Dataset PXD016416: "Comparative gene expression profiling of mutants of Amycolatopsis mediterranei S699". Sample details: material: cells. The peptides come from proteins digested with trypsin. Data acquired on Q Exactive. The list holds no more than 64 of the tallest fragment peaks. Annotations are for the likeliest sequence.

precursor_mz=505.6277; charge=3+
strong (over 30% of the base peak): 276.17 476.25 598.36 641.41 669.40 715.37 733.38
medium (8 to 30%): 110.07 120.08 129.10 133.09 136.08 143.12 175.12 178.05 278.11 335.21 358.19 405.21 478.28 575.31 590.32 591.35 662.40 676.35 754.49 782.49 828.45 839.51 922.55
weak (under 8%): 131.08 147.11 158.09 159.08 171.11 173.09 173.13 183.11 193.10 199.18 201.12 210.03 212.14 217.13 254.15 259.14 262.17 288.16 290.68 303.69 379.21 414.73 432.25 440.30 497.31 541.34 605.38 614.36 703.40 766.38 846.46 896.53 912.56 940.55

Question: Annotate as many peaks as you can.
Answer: y1 at 175.12, y2 at 276.17, y3 at 405.21, y4 at 476.25, y5 at 575.31, y5^2 at 288.16, y6 at 676.35, y7 at 733.38, y8 at 846.46, b4 at 440.30, b5 at 541.34, b6 at 598.36, b7 at 669.40, b7^2 at 335.21, b8 at 782.49, b9 at 839.51, b10 at 940.55, y1-NH3 at 158.09, y2-NH3 at 259.14, y7-H2O at 715.37, y7-H2O^2 at 358.19, y8-H2O at 828.45, y8-H2O^2 at 414.73, b4-NH3^2 at 212.14, b5-H2O^2 at 262.17, b6-H2O^2 at 290.68, b10-H2O at 922.55, a7 at 641.41, a8 at 754.49, a10 at 912.56, int. TG-CO at 131.08, int. LG-CO at 143.12, int. TG at 159.08, int. LG at 171.11, int. TV-CO at 173.13, int. TV-H2O at 183.11, int. TV at 201.12

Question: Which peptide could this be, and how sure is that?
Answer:
* RLGLTGALGTVAETR | very strong, 99%